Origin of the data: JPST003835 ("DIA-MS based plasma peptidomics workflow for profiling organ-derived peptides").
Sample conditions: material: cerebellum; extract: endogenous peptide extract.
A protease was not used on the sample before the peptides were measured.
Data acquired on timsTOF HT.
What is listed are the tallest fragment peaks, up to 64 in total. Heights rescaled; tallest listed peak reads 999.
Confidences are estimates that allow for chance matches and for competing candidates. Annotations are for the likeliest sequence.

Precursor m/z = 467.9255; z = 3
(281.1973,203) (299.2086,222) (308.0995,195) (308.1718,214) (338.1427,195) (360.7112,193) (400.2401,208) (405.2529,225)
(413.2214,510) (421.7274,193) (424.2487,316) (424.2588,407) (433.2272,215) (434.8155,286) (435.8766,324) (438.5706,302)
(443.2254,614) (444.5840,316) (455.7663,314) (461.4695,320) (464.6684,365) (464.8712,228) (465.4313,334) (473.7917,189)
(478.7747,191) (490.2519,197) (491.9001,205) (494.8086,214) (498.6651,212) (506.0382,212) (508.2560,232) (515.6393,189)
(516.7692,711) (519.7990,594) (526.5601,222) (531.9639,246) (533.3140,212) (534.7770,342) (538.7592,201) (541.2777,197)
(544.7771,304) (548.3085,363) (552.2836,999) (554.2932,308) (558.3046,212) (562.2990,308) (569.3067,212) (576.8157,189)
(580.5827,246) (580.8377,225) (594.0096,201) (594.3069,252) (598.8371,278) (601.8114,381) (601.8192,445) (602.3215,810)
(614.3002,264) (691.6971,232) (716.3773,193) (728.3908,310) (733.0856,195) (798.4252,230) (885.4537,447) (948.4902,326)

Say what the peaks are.
614.3002 (y5); 798.4252 (y7); 885.4537 (y8); 443.2254 (y8²⁺); 516.7692 (y9²⁺); 552.2836 (y10²⁺); 601.8192 (y11²⁺); 299.2086 (b3); 508.2560 (y9-NH3²⁺); 281.1973 (b3-H2O)

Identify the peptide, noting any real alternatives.
AKVAFSAIRSTNH
Assignment confidence: 0.99